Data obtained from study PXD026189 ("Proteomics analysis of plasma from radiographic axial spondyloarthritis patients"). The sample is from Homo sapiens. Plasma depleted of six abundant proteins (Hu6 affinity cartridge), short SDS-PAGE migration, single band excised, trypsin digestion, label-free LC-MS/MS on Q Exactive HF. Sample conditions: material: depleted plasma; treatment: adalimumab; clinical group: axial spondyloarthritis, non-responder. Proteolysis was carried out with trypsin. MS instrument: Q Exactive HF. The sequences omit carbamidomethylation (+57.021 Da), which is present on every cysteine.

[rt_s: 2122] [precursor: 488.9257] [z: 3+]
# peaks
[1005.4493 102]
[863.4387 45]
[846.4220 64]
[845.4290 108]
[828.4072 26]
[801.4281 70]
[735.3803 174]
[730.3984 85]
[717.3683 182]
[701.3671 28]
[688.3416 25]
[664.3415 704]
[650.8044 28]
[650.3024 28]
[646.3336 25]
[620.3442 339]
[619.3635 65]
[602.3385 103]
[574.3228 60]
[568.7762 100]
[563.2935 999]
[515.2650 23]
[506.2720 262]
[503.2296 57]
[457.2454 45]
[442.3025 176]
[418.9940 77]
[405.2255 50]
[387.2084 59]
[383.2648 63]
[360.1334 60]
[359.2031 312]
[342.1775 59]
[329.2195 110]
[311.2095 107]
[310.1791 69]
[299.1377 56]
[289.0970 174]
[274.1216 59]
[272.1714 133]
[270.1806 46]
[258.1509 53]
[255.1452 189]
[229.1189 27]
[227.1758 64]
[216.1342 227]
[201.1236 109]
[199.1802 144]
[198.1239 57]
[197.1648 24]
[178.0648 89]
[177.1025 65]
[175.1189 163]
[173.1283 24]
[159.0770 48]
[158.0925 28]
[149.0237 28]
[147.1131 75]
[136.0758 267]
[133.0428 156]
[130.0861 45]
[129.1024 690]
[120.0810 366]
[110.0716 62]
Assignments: 175.1189 (y1 +R), 272.1714 (y2 +P), 359.2031 (y3 +S), 506.2720 (y4 +F), 563.2935 (y5 +G), 664.3415 (y6 +T), 735.3803 (y7 +A), 863.4387 (y8 +Q), 568.7762 (y10^2+ +IC), 216.1342 (b2 +SK), 329.2195 (b3 +L), 442.3025 (b4 +I), 602.3385 (b5 +C), 730.3984 (b6 +Q), 801.4281 (b7 +A), 158.0925 (y1-NH3), 255.1452 (y2-NH3), 342.1775 (y3-NH3), 646.3336 (y6-H2O), 717.3683 (y7-H2O), 845.4290 (y8-H2O), 1005.4493 (y9-H2O), 503.2296 (y9-H2O^2+), 198.1239 (b2-H2O), 311.2095 (b3-H2O), 159.0770 (int(TG)), 199.1802 (int(LI-CO)), 227.1758 (int(LI)), 274.1216 (int(IC)), 289.0970 (int(CQ)), 360.1334 (int(CQA)), 387.2084 (int(LIC)), 515.2650 (int(LICQ)), 120.0810 (imm(F)), 133.0428 (imm(C(cam)))
Putative IDs: {"SKLICQATGFSPR": 0.99}
Modifications: only the fixed ones
Molecular formula: C63H105N19O19S
Calculated monoisotopic mass: 1463.7555 Da
Precursor mass error: -0.1 ppm
Intensity explained: 69%
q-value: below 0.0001
Residues the ladder does not order: S1-K2